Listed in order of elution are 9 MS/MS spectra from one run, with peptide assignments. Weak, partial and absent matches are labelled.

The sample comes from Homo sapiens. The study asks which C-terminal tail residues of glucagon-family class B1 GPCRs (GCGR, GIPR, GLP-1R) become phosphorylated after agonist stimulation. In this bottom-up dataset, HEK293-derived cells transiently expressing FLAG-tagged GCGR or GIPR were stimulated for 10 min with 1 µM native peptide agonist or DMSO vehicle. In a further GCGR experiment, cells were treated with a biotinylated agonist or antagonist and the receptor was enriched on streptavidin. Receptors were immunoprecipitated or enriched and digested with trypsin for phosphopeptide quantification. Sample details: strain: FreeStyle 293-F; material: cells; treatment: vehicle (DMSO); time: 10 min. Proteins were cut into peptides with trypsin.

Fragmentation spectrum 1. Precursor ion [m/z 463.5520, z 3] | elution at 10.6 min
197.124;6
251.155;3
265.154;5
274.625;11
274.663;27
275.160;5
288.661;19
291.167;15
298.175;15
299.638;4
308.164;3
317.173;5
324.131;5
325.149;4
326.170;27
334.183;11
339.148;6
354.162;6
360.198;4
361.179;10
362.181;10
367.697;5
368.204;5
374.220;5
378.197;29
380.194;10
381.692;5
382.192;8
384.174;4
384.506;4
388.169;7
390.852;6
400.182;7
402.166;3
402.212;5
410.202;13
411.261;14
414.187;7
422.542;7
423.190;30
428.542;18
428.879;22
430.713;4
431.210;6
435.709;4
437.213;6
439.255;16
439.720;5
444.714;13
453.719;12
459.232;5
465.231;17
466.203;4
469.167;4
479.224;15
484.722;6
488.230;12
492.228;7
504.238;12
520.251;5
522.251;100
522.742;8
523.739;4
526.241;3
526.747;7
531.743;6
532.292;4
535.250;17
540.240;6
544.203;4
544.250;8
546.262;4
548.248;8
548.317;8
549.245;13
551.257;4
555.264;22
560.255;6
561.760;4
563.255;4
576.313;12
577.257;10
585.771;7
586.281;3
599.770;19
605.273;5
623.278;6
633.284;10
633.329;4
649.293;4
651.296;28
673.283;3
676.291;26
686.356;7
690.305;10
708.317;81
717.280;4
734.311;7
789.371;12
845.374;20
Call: unknown

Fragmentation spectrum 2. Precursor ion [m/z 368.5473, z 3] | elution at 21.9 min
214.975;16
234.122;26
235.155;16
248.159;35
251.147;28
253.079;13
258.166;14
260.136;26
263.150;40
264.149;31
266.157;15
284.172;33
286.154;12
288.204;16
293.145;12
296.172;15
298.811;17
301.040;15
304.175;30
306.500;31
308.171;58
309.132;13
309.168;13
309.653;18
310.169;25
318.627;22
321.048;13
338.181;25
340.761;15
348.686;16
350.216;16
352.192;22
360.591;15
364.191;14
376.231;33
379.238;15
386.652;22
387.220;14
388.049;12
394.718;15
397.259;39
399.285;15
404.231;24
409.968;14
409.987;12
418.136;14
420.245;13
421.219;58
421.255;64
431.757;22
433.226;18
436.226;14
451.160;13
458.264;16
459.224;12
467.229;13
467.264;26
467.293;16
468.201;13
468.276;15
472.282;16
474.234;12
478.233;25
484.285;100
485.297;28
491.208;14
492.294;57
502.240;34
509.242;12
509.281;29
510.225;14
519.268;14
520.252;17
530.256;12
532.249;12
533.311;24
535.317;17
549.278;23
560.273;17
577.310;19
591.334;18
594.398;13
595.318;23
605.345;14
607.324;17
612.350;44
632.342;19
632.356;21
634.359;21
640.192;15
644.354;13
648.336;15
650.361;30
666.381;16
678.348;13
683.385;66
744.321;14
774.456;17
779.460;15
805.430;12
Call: [Carbamidomethyl]-IHLAQSLHK
Estimated probability: 70%
Other candidates: something else, probability 30%
Matched peaks: 284.172 y2, 308.171 b2, 338.181 int SLH, 397.259 y3, 421.255 b3, 458.264 y8-H2O++, 467.264 y8++, 484.285 y4, 492.294 b4, 595.318 y5-NH3, 612.350 y5, 683.385 y6

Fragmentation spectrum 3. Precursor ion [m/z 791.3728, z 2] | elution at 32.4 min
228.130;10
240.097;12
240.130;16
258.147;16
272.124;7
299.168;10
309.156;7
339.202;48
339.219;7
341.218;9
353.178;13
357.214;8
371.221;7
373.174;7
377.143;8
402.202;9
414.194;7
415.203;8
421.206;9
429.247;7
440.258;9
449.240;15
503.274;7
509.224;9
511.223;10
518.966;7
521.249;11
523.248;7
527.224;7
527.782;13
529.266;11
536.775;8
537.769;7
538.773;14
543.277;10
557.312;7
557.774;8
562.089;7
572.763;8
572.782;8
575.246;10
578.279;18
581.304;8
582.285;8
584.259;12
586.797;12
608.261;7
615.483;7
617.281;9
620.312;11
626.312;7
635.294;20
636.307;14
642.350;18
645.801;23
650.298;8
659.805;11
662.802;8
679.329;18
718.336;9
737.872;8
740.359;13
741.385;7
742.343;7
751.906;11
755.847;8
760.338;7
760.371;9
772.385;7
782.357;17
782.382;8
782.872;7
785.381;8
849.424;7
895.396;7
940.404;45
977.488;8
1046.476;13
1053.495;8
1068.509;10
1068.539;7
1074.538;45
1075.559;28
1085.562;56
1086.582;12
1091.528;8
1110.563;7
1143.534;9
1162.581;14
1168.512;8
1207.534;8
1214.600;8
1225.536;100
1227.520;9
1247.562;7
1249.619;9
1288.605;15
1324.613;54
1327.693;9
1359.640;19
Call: [Carbamidomethyl]-VTVGDITC[Carbamidomethyl]TGEGTSK
Estimated probability: 70%
Other candidates: something else, probability 30%
Matched peaks: 240.130 b2-H2O, 258.147 b2, 272.124 int VGD, 339.202 b3-H2O, 357.214 b3, 373.174 int TVGD, 521.249 y5, 529.266 b5, 578.279 y6, 642.350 b6, 662.802 y13++, 679.329 y7, 782.357 precursor-H2O++, 782.872 precursor-NH3++, 940.404 y9, 1053.495 y10, 1168.512 y11, 1207.534 y12-H2O, 1225.536 y12, 1247.562 b12, 1324.613 y13

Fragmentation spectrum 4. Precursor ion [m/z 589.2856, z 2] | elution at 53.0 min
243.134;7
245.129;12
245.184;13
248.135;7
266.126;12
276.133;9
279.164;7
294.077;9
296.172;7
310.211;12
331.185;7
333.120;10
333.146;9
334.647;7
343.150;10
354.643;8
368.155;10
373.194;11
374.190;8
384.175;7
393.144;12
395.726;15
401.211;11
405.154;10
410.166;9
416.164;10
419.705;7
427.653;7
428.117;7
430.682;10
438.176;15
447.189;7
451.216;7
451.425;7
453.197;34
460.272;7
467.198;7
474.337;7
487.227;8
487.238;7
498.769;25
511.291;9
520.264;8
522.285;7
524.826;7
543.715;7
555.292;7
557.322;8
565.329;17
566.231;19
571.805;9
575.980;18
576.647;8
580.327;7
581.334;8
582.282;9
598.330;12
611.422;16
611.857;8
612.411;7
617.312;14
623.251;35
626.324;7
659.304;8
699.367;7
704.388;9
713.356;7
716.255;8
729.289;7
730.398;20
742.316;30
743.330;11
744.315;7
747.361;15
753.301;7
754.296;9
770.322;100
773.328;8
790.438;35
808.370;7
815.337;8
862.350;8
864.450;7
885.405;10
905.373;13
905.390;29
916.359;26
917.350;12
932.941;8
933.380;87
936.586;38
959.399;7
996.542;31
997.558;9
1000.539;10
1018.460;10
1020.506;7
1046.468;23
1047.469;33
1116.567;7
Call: ANDHQGFYLL
Estimated probability: 99%
Mods: none; Protein's organism: Homo sapiens
Matched peaks: 245.184 y2, 438.176 b4, 467.198 b8++, 566.231 b5, 623.251 b6, 753.301 b7-NH3, 770.322 b7, 905.390 a8, 916.359 b8-NH3, 933.380 b8, 1046.468 b9

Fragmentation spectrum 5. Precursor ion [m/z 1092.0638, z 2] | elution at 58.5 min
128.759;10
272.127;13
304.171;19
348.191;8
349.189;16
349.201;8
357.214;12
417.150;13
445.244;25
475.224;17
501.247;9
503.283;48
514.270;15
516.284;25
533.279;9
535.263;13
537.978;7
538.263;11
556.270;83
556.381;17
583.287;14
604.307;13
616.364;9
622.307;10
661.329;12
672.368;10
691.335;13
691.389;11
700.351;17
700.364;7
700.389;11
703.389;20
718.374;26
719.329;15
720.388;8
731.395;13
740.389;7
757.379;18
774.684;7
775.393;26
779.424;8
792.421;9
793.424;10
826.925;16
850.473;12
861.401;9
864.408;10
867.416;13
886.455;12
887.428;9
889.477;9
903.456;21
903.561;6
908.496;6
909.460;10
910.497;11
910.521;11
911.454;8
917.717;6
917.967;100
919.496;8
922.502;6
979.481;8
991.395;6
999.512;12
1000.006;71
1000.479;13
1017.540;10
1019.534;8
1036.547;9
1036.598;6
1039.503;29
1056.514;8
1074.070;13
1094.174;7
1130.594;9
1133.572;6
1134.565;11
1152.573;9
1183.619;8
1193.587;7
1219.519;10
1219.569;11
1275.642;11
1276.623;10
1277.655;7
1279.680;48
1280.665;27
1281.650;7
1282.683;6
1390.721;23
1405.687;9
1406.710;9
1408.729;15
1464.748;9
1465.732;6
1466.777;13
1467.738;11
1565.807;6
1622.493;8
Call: ALYPSSVGQPFQGAYLEINK selected as M+1
Estimated probability: 90%
Mods: none; Protein's organism: Homo sapiens
Matched peaks: 348.191 b3, 357.214 y3-NH3, 445.244 b4, 501.247 int QPFQ, 503.283 y4, 514.270 b5-H2O, 556.270 int PSSVGQ, 583.287 y10-NH3++, 616.364 y5, 700.364 b7-H2O, 718.374 b7, 757.379 b8-H2O, 775.393 b8, 779.424 y6, 850.473 y7, 889.477 y8-H2O, 903.456 b9, 909.460 y17-NH3++, 917.967 y17++, 999.512 y18++, 1000.006 y18++ M+1, 1017.540 y9-H2O, 1275.642 b12, 1279.680 y11, 1390.721 y12-NH3, 1464.748 y13

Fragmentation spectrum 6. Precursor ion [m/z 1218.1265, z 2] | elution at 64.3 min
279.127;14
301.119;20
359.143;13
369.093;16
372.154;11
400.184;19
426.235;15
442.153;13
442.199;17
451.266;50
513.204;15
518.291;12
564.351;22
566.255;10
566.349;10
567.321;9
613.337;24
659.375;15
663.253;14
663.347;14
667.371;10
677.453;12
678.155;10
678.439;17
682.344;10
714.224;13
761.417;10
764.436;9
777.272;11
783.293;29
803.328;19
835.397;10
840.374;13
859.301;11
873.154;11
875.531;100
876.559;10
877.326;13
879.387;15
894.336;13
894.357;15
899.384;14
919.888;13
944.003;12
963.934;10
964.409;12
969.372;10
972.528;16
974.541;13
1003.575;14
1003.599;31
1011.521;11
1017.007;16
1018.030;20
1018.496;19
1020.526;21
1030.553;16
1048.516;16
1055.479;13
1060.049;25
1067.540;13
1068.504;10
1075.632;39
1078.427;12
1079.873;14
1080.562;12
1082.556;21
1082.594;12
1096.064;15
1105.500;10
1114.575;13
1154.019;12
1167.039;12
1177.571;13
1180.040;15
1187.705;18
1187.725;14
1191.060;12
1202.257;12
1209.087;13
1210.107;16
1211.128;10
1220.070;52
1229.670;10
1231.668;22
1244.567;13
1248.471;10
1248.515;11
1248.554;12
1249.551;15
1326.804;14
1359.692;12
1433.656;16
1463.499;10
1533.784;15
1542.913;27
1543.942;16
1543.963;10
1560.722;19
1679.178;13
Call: TFEGGGC[Carbamidomethyl]GQPSGILAQPTLLYLR
Estimated probability: 80%
Other candidates: something else, probability 20%
Matched peaks: 451.266 y3, 564.351 y4, 875.531 y7, 877.326 b9-NH3, 894.336 b9, 944.003 y17++, 972.528 y18++, 1003.599 y8, 1020.526 y20-H2O++, 1078.427 b11, 1187.705 y10, 1248.515 b13, 1560.722 b16

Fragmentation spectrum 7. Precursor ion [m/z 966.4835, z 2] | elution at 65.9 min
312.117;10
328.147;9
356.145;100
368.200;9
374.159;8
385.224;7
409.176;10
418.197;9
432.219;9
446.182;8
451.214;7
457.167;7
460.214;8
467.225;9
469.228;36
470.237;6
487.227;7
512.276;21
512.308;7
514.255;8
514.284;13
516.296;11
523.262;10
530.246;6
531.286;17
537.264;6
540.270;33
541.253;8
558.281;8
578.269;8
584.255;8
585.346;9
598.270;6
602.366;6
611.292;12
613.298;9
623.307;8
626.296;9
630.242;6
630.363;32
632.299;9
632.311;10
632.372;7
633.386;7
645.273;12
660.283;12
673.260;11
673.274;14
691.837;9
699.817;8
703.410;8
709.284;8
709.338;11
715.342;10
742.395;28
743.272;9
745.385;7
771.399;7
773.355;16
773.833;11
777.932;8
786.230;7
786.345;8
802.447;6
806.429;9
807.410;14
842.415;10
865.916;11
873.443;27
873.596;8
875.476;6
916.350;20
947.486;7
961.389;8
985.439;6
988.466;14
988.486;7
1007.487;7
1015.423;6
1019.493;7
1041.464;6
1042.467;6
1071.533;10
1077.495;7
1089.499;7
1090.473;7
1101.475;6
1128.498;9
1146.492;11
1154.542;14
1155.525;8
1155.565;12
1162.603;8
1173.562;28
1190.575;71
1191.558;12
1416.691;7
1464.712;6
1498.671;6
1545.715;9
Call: IFVGNVDGADTTPEELAAL
Estimated probability: 90%
Mods: none; Protein's organism: Homo sapiens
Matched peaks: 328.147 int TPE, 356.145 int PEE, 469.228 int PEEL, 516.296 y5, 531.286 b5, 602.366 a6, 630.363 b6, 742.395 y7, 745.385 b7, 873.443 b9, 988.466 b10, 1173.562 b12-NH3, 1190.575 b12, 1416.691 b14, 1498.671 y15-NH3, 1545.715 b15

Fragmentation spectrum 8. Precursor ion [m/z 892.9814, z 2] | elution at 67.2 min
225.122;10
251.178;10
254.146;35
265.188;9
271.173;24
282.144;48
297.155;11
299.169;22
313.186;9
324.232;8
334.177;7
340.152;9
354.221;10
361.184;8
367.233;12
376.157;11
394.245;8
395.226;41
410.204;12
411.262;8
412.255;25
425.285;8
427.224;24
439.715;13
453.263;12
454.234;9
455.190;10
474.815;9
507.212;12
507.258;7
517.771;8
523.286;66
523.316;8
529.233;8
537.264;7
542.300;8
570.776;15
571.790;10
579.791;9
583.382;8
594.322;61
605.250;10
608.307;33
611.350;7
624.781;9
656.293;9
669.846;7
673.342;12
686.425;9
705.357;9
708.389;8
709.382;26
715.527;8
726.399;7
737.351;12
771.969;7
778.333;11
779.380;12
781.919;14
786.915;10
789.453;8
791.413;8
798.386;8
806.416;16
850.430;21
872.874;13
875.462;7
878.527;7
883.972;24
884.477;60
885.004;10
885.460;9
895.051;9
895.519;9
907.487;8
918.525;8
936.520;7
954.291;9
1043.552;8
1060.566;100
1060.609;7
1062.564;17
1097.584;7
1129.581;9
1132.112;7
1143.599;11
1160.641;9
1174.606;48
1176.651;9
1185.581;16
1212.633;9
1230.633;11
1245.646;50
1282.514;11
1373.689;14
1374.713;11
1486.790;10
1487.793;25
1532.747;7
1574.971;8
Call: unassigned

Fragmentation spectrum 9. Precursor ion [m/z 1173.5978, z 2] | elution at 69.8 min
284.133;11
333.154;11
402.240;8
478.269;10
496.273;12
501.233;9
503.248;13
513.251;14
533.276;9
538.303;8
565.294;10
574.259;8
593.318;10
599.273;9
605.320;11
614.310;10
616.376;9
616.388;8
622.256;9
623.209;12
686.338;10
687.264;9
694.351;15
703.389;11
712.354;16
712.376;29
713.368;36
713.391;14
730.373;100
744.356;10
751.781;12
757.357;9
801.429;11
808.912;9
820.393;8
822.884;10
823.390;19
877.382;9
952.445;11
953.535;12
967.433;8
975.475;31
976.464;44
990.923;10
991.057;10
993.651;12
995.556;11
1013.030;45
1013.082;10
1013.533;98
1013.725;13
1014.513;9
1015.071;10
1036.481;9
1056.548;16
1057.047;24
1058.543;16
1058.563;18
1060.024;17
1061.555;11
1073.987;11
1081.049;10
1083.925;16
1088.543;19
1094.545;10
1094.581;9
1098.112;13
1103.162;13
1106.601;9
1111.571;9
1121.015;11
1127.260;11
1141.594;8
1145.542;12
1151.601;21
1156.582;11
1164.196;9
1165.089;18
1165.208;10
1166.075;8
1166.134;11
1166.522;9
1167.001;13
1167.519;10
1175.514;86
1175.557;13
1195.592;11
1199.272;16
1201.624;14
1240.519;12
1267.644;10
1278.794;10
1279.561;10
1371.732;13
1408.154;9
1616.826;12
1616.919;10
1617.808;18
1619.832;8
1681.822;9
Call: SFSPPTLPGNFLIAGSWANDVR
Estimated probability: 80%
Other candidates: something else, probability 20%
Matched peaks: 503.248 y4, 599.273 b6-H2O, 712.376 b7-H2O, 730.373 b7, 808.912 y15++, 975.475 y9, 1013.030 y19++, 1013.533 y19++ M+1, 1056.548 y20++, 1057.047 y20++ M+1, 1088.543 y10, 1145.542 b11, 1165.089 precursor-NH3++, 1201.624 y11, 1371.732 b13, 1616.826 y15